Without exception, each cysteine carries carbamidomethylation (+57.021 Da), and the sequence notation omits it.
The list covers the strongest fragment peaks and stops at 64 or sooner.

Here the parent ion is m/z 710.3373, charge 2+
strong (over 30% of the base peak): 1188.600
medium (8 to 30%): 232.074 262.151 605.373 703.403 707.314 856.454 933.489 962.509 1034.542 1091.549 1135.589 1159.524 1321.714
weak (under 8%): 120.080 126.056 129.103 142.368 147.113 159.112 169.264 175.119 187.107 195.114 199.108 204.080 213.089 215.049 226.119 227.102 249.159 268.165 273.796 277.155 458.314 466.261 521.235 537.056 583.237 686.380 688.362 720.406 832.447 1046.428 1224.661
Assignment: ACPENQDFAVLR
Reliability: very high
PTMs: only the fixed ones
Calculated monoisotopic mass: 1418.6612 Da
Matched intensity: 50%
Backbone bonds with an ion: 7 of 11
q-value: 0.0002
From protein: Splicing factor Cactin (LOC113505290, A0A7E5WU73)
Species: Trichoplusia ni
Observed mass: 1418.660 Da
Peak annotations: 175.119 [y1]; 458.314 [y4]; 605.373 [y5]; 720.406 [y6]; 962.509 [y8]; 1091.549 [y9]; 1188.600 [y10]; 232.074 [b2]; 204.080 [a2]; 199.108 [PE-CO internal]; 227.102 [PE internal]; 120.080 [imm. F]

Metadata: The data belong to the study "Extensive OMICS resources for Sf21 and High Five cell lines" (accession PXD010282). Species in the dataset: Spodoptera frugiperda and Trichoplusia ni. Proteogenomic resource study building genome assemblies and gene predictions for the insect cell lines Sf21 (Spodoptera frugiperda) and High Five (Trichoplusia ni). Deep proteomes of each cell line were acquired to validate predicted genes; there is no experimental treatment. The sample: strain: High Five; material: cells; extract: tryptic peptides, high pH reversed-phase prefractionated; method: MaxQuant Andromeda peak list, HCD FTMS. Proteolytic enzyme: trypsin. Multiply charged fragments may be listed at their singly charged m/z, since the data were charge-deconvoluted.